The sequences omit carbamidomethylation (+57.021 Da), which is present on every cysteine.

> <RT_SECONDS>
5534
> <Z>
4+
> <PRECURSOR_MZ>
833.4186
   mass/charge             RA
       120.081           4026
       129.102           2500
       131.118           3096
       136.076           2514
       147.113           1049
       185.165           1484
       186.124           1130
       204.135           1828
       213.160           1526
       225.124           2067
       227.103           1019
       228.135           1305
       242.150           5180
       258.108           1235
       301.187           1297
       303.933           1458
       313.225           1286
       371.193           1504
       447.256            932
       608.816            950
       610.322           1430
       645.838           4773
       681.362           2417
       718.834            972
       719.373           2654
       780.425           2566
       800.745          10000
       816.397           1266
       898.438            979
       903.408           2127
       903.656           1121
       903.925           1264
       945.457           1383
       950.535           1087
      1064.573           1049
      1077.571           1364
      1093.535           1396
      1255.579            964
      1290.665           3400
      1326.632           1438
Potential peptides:
1. LQEQLGNDVVEKYDYVFPENGLVAYKDGK: 0.99
Mods: none; Chemical formula: C151H228N36O49; Theoretical neutral mass: 3329.6456 Da; Share of listed intensity explained: 60%; Cleavages seen: 13 of 28; Neutral mass: 3329.645 Da
Peak assignments: 120.08 = immonium F, 129.10 = y1-H2O, 136.08 = immonium Y, 147.11 = y1, 185.17 = internal-LV-CO, 186.12 = y2-H2O, 204.14 = y2, 213.16 = internal-LV, 225.12 = b2-NH3, 227.10 = internal-PE, 242.15 = b2, 258.11 = internal-QE, 371.19 = b3, 447.26 = y4, 610.32 = y5, 645.84 = y12++, 681.36 = y6, 719.37 = y13++, 780.43 = y7, 816.40 = b14++, 950.54 = y9, 1064.57 = y10, 1290.67 = y12

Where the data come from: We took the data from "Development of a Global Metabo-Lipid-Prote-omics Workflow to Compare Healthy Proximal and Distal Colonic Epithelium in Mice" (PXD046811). The sample was taken from Mus musculus. Sample details: genotype: wild type; health: healthy. Proteins were digested with trypsin. Fragment spectra were generated by HCD and measured on Q Exactive HF-X.